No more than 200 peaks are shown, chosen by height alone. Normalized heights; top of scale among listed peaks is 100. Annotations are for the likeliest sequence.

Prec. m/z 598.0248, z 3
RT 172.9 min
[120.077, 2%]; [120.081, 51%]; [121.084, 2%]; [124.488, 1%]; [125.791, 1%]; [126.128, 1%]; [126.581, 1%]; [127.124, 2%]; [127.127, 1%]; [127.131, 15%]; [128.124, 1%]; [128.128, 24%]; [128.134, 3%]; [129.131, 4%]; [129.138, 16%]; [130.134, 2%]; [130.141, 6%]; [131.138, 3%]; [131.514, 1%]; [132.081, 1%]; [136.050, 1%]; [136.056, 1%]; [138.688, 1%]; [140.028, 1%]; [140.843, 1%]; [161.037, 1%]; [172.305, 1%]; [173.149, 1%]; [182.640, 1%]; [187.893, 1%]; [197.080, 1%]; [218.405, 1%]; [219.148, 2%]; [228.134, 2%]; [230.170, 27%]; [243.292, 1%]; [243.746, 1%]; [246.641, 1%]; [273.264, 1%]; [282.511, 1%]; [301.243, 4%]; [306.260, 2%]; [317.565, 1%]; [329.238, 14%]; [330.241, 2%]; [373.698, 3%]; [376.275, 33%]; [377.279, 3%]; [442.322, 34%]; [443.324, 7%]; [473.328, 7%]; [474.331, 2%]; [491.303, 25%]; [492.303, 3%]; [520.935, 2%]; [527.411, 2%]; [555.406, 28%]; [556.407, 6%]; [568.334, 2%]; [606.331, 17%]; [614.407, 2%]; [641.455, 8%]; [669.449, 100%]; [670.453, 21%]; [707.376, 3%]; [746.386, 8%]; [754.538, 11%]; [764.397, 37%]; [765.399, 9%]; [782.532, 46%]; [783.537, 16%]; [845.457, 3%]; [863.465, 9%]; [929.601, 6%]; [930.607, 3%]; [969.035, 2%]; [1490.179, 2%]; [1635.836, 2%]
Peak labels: b4 at 669.449, immonium F at 120.081, b5 at 782.532, y5 at 764.397, b2 at 442.322, y1 at 376.275, b3 at 555.406, tag ion at 230.170, y2 at 491.303, reporter at 128.128, b4 isotope at 670.453, y3 at 606.331, b5 isotope at 783.537, reporter at 129.138, reporter at 127.131, b1 at 329.238, a5 at 754.538, y6 at 863.465, y5 isotope at 765.399, y5-H2O at 746.386, a4 at 641.455, b2 isotope at 443.324, reporter at 130.141, b3 isotope at 556.407, b6 at 929.601, reporter at 129.131, a1 at 301.243, reporter at 131.138, y6-H2O at 845.457, y2 isotope at 492.303, y5-H2O++ at 373.698, reporter at 128.134, b6 isotope at 930.607, y4 at 707.376, y1 isotope at 377.279, b1 isotope at 330.241, a3 at 527.411, reporter at 130.134, reporter at 127.124, internal IN at 228.134, immonium F isotope at 121.084, reporter at 126.128, reporter at 128.124, reporter at 127.127
Proposed peptide: [TMT6plex]-VLINLFVGTDDK[TMT6plex], confident, 99%
Modifications: a TMT 6/10/11-plex tag on the N-terminus and a TMT 6/10/11-plex tag on K12
Chemical formula: C77[13C]8H140N16[15N]2O23
Monoisotopic mass: 1791.0548 Da
Explained intensity: 92%
Cleavages seen: 11 of 11
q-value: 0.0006
From protein: Neprilysin (MME, P08473)
Position in protein: 199-210
Measured neutral mass: 1791.053 Da
Order taken from the database: none

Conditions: The analysed material came from Homo sapiens. Experimental condition: material: lung tissue; clinical group: never-smoker lung adenocarcinoma without EGFR or ALK alteration; extract: tryptic peptides, high-pH reversed-phase fraction, global proteome; fraction: 5. Peptides were produced with trypsin as the protease. Mass spectrometer Q Exactive, fragmentation HCD.